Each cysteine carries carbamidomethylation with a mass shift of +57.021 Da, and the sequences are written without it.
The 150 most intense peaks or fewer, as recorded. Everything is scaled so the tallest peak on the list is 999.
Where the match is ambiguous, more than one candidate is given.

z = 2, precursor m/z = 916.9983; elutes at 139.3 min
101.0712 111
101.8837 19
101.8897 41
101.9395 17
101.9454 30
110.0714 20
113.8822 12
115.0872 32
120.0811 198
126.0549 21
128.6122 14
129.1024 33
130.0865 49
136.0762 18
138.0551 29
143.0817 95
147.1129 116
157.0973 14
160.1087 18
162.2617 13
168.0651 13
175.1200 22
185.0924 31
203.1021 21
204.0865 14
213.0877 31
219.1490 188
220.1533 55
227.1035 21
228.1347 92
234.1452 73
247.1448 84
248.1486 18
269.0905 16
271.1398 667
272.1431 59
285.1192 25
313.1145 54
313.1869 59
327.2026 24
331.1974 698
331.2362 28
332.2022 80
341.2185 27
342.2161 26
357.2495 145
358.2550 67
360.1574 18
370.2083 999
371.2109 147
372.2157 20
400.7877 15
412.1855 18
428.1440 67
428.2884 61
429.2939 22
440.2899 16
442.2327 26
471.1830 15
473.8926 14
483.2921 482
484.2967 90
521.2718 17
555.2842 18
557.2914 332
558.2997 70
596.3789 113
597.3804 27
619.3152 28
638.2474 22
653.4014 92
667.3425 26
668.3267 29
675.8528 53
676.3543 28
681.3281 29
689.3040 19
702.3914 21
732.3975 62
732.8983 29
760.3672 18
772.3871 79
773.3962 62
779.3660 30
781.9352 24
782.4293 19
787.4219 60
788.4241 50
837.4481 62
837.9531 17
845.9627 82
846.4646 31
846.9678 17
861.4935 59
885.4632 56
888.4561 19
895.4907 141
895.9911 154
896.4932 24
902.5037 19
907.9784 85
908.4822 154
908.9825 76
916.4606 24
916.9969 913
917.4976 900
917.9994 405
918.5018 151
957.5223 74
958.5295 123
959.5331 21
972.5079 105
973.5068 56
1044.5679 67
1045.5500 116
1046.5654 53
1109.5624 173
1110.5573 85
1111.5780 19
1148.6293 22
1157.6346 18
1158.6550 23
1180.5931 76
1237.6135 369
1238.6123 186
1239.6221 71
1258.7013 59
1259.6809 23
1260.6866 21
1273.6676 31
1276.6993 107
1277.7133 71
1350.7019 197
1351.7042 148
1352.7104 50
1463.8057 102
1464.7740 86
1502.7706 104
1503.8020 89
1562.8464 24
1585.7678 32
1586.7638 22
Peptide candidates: {"(carb)-VQVLLGAHSLSQPEPSK": 0.90}
Formula: C80H133N23O26 | Precursor mass error: +1.5 ppm | Bond coverage: 15 of 16 | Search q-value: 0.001 | Protein's organism: Macaca mulatta | Residues whose order the peaks leave open: P13-E14
Peak labels: 370.2083 -> b3, 916.9969 -> prec++, 917.4976 -> prec++ 13C, 331.1974 -> y3, 271.1398 -> b2, 483.2921 -> b4, 917.9994 -> prec++ 13C2, 1237.6135 -> y12, 557.2914 -> y5, 1350.7019 -> y13, 1238.6123 -> y12 13C, 1109.5624 -> y10, 908.4822 -> prec-NH3++, 918.5018 -> prec++ 13C3, 1351.7042 -> y13 13C, 371.2109 -> b3 13C, 147.1129 -> y1, 596.3789 -> b5, 101.0712 -> immonium Q, 1276.6993 -> b12, 972.5079 -> y9, 1502.7706 -> b14, 1463.8057 -> y14, 143.0817 -> b1, 653.4014 -> b6, 228.1347 -> QV internal, 484.2967 -> b4 13C, 1110.5573 -> y10 13C, 907.9784 -> prec-H2O++, 845.9627 -> y16++, 332.2022 -> y3 13C, 772.3871 -> y7, 1180.5931 -> y11, 908.9825 -> prec-NH3++ 13C, 234.1452 -> y2, 1277.7133 -> b12 13C, 1239.6221 -> y12 13C2, 558.2997 -> y5 13C, 1044.5679 -> b10-NH3, 773.3962 -> y7 13C, 732.3975 -> y14++, 837.4481 -> y16-NH3++, 1258.7013 -> b12-H2O, 313.1869 -> y3-H2O, 272.1431 -> b2 13C, 861.4935 -> b8, 973.5068 -> y9 13C, 885.4632 -> y8, 675.8528 -> y13++, 1352.7104 -> y13 13C2, 130.0865 -> y1-NH3, 129.1024 -> y1-H2O, 115.0872 -> a1, 185.0924 -> PS internal, 846.4646 -> y16++ 13C, 732.8983 -> y14++ 13C, 668.3267 -> y6-NH3, 619.3152 -> y12++, 676.3543 -> y13++ 13C, 341.2185 -> QVL internal, 597.3804 -> b5 13C, 442.2327 -> y4-H2O, 667.3425 -> y6-H2O, 342.2161 -> a3, 1562.8464 -> y15, 781.9352 -> y15++, 1259.6809 -> b12-NH3, 1148.6293 -> b11, 1260.6866 -> b12-NH3 13C, 227.1035 -> PE internal, 372.2157 -> b3 13C2, 110.0714 -> immonium H, 555.2842 -> y10++, 846.9678 -> y16++ 13C2, 837.9531 -> y16-NH3++ 13C, 157.0973 -> PS-CO internal

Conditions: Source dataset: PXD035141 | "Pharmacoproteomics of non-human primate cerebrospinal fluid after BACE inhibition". Species: Macaca mulatta. The sample: material: cerebrospinal fluid. The peptides come from proteins digested with trypsin. Which instrument and fragmentation? Q Exactive and HCD.